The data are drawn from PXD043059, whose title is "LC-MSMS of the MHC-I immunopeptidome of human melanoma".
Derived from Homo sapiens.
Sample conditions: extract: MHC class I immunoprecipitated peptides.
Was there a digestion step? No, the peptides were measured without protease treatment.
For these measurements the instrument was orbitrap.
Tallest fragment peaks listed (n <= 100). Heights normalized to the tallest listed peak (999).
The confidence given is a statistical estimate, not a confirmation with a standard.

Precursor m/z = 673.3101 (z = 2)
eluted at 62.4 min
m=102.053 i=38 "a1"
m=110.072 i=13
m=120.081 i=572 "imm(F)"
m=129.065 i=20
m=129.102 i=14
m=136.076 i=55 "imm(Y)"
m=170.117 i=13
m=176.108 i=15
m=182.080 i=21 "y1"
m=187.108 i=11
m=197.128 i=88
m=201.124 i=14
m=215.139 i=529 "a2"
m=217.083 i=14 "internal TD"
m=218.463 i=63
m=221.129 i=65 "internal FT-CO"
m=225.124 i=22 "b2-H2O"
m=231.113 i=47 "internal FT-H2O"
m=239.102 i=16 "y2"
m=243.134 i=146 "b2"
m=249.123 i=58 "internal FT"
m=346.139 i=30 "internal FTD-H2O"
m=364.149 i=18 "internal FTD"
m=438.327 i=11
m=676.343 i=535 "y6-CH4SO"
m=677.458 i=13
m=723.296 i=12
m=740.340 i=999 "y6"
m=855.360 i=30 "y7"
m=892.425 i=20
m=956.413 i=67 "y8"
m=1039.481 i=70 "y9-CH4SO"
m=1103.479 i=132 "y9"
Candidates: {"EIFTDPRTM(+15.99)GY": "99%"}
Modified residues: oxidation on M9
Bonds covered: 6 of 10
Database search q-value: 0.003
Source protein: Phosphomannomutase 2 (PMM2, O15305)
Observed mass: 1344.606 Da